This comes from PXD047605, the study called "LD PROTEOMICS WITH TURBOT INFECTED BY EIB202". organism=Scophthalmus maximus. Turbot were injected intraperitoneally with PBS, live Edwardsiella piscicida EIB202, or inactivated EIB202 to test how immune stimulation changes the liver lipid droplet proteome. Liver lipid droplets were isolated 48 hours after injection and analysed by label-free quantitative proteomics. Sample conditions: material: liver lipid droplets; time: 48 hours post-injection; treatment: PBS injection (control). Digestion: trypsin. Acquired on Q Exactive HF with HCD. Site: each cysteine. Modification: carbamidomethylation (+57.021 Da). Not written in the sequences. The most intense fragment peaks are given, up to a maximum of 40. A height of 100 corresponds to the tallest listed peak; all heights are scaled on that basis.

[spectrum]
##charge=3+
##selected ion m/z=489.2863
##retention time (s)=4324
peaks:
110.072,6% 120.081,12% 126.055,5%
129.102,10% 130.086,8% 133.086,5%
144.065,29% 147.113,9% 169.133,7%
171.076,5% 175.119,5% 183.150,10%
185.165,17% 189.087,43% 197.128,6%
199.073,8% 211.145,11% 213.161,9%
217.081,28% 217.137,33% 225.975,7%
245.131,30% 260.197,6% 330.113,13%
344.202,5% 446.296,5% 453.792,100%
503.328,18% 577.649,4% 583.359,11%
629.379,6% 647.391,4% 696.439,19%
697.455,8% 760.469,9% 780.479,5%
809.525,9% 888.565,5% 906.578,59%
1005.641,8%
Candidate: DTMIVPLLHSVLK [high, 99%]
Monoisotopic mass: 1464.8374 Da
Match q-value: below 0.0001
Peak labels: y8(2+) = 453.792, y8 = 906.578, a2 = 189.087, internal MI-28 = 217.137, internal MI = 245.131, b2 = 217.081, y6 = 696.439, y9(2+) = 503.328, internal IV-28 = 185.165, b3-18 = 330.113, y5 = 583.359, internal PL = 211.145, internal PL-28 = 183.150, y1-18 = 129.102, y7 = 809.525, y1 = 147.113, internal IV = 213.161, y9 = 1005.641, b2-18 = 199.073, y1-17 = 130.086, internal VP-28 = 169.133, internal VP = 197.128, immonium H = 110.072, y2 = 260.197, y4 = 446.296, y8-18 = 888.565, internal MIV = 344.202, internal PLLHSV = 647.391